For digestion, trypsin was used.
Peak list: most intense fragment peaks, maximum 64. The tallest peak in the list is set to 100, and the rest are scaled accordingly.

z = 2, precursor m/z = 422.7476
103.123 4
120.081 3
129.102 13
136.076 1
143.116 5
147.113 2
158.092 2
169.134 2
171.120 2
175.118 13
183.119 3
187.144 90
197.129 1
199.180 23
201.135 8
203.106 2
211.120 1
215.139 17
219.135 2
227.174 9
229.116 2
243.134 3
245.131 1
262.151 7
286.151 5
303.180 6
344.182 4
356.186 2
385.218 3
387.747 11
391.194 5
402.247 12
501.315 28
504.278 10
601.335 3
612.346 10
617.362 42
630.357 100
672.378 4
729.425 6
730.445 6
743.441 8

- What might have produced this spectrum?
  TLEVVQR
Match probability: 0.99
Lower-ranked matches: n/a

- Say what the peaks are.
    158.092 y1-NH3
  175.118 y1
  187.144 a2
  197.129 b2-H2O
  215.139 b2
  243.134 internal LE
  286.151 y2-NH3
  303.180 y2
  344.182 b3
  385.218 y3-NH3
  402.247 y3
  501.315 y4
  612.346 y5-H2O
  630.357 y5
  743.441 y6

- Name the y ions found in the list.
  y1, y2, y3, y4, y5 and y6.

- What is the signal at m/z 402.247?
  m/z 402.247 is due to y3, that is, the last 3 residues (VQR), charge 1+.